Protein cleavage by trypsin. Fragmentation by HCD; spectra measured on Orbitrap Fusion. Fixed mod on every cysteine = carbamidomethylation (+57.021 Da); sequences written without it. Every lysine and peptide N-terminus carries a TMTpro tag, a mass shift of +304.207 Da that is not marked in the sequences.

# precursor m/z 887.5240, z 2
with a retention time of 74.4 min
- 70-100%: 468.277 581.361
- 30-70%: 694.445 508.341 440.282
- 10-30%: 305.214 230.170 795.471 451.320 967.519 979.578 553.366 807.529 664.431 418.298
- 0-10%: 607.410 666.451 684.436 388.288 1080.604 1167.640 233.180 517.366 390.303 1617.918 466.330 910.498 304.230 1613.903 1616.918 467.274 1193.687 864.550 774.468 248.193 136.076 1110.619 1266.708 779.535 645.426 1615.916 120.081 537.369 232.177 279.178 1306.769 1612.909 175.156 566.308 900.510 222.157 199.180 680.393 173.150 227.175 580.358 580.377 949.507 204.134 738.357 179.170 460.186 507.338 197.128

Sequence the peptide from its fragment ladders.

The precursor has m/z 887.5240 and charge 2+, which gives a neutral mass of 1773.033 Da.

Beginning at water plus a proton (19.018), read the y ions from the C-terminus:
y1 451.320: +432.302 = K(+304.21)
y2 508.341: +57.021 = G
y3 607.410: +99.069 = V
y4 664.431: +57.021 = G
y5 795.471: +131.040 = M
y6 910.498: +115.027 = D
y7 967.519: +57.021 = G
y8 1080.604: +113.085 = L/I
y9 1193.687: +113.083 = L/I
y10 1306.769: +113.082 = L/I
Beyond the last y ion, up to the whole peptide (MH+): 467.27 = Y with the terminal +304.21

Series: b; read from: N-terminus; start: a proton (1.007):
b1 468.277: +467.270 = Y with the terminal +304.21
b2 581.361: +113.084 = L/I
b3 694.445: +113.084 = L/I
b4 807.529: +113.084 = L/I
b5 864.550: +57.021 = G
b6 979.578: +115.028 = D
b7 1110.619: +131.041 = M
b8 1167.640: +57.021 = G
b9 1266.708: +99.068 = V
What is left from the last b ion to MH+ less water: 489.32 = a gap consistent with G + K(+304.21)

The assignment is YIIIGDMGVGK, and calculation gives its mass as 1773.036 Da. Note that the steps do not separate L from I.

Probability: 99%
Fragment assignments: {"451.320": "y1", "508.341": "y2", "607.410": "y3", "664.431": "y4", "795.471": "y5", "910.498": "y6", "967.519": "y7", "1080.604": "y8", "1193.687": "y9", "1306.769": "y10", "468.277": "b1", "581.361": "b2", "694.445": "b3", "807.529": "b4", "864.550": "b5", "979.578": "b6", "1110.619": "b7", "1167.640": "b8", "1266.708": "b9", "949.507": "y7-H2O", "440.282": "a1", "553.366": "a2", "666.451": "a3", "779.535": "a4", "199.180": "int. II-CO", "227.175": "int. II", "136.076": "imm(Y)", "305.214": "whole tag"}